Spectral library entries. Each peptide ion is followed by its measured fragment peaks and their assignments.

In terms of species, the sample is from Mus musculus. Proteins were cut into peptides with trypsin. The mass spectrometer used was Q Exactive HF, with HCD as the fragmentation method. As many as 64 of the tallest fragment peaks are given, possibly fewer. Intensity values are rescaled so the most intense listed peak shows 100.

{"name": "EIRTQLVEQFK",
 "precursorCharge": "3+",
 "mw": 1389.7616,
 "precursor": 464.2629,
 "ions": {"101.071": [17, "imm. Q"],"102.055": [10, "a1"],"110.071": 12,"120.081": [27, "imm. F"],"129.066": 8,"129.102": [28, "y1-H2O"],"130.066": 5,"130.087": [14, "y1-NH3"],"136.076": 11,"143.118": 5,"146.060": 11,"147.113": [33, "y1"],"159.092": 18,"185.164": 8,"188.071": 88,"197.129": 14,"200.103": 9,"200.140": 5,"201.124": 5,"204.135": 5,"205.097": 26,"215.139": [14, "a2"],"218.150": 36,"219.149": 9,"230.077": 11,"247.144": 15,"272.170": 6,"294.182": [13, "y2"],"299.171": 5,"301.115": 6,"318.182": 7,"351.203": 5,"361.029": 5,"365.219": 11,"405.216": [5, "y3-NH3"],"406.269": 5,"420.265": 12,"442.278": 7,"482.275": [6, "b4-H2O"],"499.299": [13, "int IRTQ"],"502.276": 7,"502.957": 24,"506.620": 5,"512.291": 48,"533.270": [11, "y4-H2O"],"534.980": 8,"540.654": 100,"549.987": 11,"550.657": 6,"551.283": [21, "y4"],"552.294": 7,"574.833": 7,"584.335": 5,"610.331": [27, "b5-H2O"],"628.342": [9, "b5"],"650.352": [19, "y5"],"684.420": 8,"695.421": 5,"707.397": 6,"723.421": [12, "b6-H2O"],"741.427": [6, "b6"],"759.420": 8,"767.933": 6,"781.452": 7}}
Match confidence: 99%